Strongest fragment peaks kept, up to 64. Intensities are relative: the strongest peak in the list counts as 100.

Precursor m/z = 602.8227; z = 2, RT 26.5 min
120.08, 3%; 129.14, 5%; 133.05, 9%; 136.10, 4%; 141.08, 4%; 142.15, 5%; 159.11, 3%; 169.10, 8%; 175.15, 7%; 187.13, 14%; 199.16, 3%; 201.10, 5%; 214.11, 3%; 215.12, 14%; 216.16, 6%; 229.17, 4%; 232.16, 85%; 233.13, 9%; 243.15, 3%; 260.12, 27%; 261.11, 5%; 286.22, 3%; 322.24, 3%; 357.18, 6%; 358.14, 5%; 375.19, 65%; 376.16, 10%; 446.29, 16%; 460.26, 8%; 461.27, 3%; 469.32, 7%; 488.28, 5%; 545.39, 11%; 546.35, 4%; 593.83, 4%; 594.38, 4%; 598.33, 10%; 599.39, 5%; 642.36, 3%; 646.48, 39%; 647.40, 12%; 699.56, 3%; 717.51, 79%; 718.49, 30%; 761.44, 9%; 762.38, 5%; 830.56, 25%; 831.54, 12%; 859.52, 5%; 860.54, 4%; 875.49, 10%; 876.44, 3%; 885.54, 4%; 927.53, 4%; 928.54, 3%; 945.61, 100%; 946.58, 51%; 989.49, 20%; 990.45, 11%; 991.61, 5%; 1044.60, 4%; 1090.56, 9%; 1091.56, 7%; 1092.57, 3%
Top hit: C(cam)VDIATVASIR (firm)
Monoisotopic mass: 1203.6282 Da | Precursor mass error: +2.2 ppm | Explained intensity: 72% | Backbone bonds with an ion: 8 of 10 | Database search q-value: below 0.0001 | Protein's organism: Nitrosopumilus maritimus | Residues the ladder does not order: A8-I10
Peak labels: y9 945.61; a2 232.16; y7 717.51; b3 or y3 375.19; y9 isotope 946.58; y6 646.48; y7 isotope 718.49; b2 260.12; y8 830.56; y4 446.29; y8 isotope 831.54; y6 isotope 647.40; y5 545.39; a1 133.05; a4 460.26; y1 175.15; b3-H2O 357.18; b4 488.28; y9-H2O 927.53; prec-H2O^2+ 593.83; y5 isotope 546.35; y10 1044.60; b2-NH3 243.15; y7-H2O 699.56; b6-H2O 642.36

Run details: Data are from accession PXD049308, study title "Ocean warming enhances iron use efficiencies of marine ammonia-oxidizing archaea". The specimen is from Nitrosopumilus maritimus SCM1. Recorded for this sample: strain: SCM1; material: whole cells; medium: trace metal clean medium with 1 mM ammonia. Proteins were cut into peptides with trypsin. Instrument used: Orbitrap Fusion. Fragment masses are of low resolution, good to about 0.5 m/z.